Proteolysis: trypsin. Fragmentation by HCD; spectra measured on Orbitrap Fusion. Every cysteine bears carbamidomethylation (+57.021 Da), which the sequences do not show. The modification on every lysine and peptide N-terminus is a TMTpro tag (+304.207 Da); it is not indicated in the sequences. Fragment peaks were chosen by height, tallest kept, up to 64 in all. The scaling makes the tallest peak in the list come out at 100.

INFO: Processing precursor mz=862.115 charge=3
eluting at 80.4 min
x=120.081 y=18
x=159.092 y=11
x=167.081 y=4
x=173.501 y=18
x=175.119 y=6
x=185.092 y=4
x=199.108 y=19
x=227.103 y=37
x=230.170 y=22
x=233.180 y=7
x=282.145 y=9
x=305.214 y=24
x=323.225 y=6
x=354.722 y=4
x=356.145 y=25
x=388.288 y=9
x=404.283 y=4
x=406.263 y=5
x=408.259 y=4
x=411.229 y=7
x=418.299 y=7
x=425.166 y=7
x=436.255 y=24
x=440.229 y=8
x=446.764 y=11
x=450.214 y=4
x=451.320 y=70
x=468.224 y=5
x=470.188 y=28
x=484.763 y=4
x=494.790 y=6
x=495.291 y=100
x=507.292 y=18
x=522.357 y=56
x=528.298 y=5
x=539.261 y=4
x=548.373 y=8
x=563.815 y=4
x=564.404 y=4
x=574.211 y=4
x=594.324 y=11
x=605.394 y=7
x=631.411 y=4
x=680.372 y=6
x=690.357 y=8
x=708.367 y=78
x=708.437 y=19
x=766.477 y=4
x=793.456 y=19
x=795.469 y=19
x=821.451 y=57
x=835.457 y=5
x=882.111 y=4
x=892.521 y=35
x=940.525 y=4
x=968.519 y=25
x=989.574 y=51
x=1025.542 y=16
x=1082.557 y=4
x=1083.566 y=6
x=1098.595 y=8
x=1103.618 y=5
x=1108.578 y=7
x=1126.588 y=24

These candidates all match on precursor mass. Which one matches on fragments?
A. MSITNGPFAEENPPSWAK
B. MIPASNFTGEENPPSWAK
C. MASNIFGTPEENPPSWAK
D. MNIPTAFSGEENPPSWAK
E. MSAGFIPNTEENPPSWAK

Candidate C: MASNIFGTPEENPPSWAK. How many b and y ions does each candidate match? 11 for A, 11 for B, 18 for C, 11 for D and 12 for E.

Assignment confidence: high, 99%
Peak annotations:
ion	m/z
y1	451.320
y2	522.357
y3	708.437
y3++	354.722
y4	795.469
y5	892.521
y5++	446.764
y6	989.574
y6++	495.291
y7	1103.618
b1	436.255
b2	507.292
b3	594.324
b4	708.367
b5	821.451
b6	968.519
b7	1025.542
b8	1126.588
b4-H2O	690.357
b8-H2O	1108.578
a1	408.259
a4	680.372
a5	793.456
a6	940.525
a8	1098.595
PS-H2O internal	167.081
PS internal	185.092
TP internal	199.108
PE internal	227.103
PPS internal	282.145
PEE internal	356.145
PPSW internal	468.224
PEEN internal	470.188
PPSWA internal	539.261
F immonium	120.081
W immonium	159.092
intact tag	305.214